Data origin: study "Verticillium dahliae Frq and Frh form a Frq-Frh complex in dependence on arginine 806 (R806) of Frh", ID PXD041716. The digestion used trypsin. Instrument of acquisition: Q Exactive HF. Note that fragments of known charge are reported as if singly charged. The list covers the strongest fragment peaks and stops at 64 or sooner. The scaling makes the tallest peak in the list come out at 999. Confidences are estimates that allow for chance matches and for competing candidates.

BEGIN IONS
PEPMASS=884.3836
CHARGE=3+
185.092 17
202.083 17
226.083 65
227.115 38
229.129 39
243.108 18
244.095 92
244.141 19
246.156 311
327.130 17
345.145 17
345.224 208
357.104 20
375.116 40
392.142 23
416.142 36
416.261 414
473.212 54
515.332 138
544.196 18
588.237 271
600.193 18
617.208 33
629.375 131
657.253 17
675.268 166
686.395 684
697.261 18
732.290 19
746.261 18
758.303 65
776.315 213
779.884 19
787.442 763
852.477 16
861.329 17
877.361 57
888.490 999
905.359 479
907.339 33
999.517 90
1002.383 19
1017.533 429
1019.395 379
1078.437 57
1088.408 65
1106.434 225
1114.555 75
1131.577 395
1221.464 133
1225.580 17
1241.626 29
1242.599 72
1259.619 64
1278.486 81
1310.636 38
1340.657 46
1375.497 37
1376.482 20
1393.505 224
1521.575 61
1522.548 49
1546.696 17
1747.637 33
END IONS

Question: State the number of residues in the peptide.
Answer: The peptide is 25 residues long.

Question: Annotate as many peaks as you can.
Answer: y2 +AR at 246.156 | y3 +V at 345.224 | y4 +A at 416.261 | y5 +V at 515.332 | y6 +N at 629.375 | y7 +G at 686.395 | y8 +T at 787.442 | y9 +T at 888.490 | y10 +E at 1017.533 | y11 +N at 1131.577 | b2 +SR at 244.141 | b4 +DN at 473.212 | b5 +D at 588.237 | b6 +S at 675.268 | b7 +T at 776.315 | b8 +E at 905.359 | b9 +N at 1019.395 | b10 +S at 1106.434 | y2-NH3 at 229.129 | y10-H2O at 999.517 | y11-NH3 at 1114.555 | y12-H2O at 1241.626 | y12-NH3 at 1242.599 | b2-NH3 at 227.115 | b6-H2O at 657.253 | b7-H2O at 758.303 | b9-NH3 at 1002.383 | b13-NH3 at 1375.497 | a8 at 877.361 | a10 at 1078.437 | internal-NS at 202.083 | internal-EN-H2O at 226.083 | internal-QN at 243.108 | internal-EN at 244.095

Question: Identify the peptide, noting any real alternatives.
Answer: SRDNDSTENSNGDQNETTGNVAVAR (prob. 0.90)

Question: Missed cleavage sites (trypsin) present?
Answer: 1 missed, following R2.

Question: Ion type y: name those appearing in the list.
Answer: y2, y3, y4, y5, y6, y7, y8, y9, y10 and y11.

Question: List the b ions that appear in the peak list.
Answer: b2, b4, b5, b6, b7, b8, b9 and b10.

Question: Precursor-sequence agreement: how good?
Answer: The m/z should be 884.3890 in theory, so the error is -6.1 ppm.